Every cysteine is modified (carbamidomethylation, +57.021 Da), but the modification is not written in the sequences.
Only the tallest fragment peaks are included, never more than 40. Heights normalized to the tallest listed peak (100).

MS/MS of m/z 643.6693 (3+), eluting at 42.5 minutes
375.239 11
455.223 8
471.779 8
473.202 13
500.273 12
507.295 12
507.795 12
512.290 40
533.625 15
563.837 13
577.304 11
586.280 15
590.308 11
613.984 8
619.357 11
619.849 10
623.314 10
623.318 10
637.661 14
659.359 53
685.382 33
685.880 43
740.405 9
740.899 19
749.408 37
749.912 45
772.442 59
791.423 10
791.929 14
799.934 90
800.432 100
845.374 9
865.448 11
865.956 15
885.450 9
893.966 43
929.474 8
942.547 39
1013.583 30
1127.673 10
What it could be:
1. AAGMTQDQLAGILFHSLR - 99%
Mods: none
Molecular formula: C84H137N25O25S
Explained intensity: 85%
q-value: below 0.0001
Ions assigned:
y8(2+)	471.78
y9(2+)	507.30
y9(2+) iso1	507.80
y4	512.29
y10(2+)	563.84
y15(3+)	577.30
y11-17(2+)	619.36
precursor-18(3+)	637.66
y5	659.36
y12(2+)	685.38
y12(2+) iso1	685.88
y13-18(2+)	740.41
y13-17(2+)	740.90
y13(2+)	749.41
y13(2+) iso1	749.91
y6	772.44
y14-17(2+)	791.42
y14-17(2+) iso1	791.93
y14(2+)	799.93
y14(2+) iso1	800.43
y15(2+)	865.45
y15(2+) iso1	865.96
y16-17(2+)	885.45
y16(2+)	893.97
y17(2+)	929.47
y8	942.55
y9	1013.58

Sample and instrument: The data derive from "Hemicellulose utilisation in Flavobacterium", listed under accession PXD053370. The specimen is from Flavobacterium sp. F52. Experimental condition: material: whole cells; medium: minimal A medium with glucose. Digestion of the proteins employed trypsin. Mass spectrometer: Orbitrap Fusion.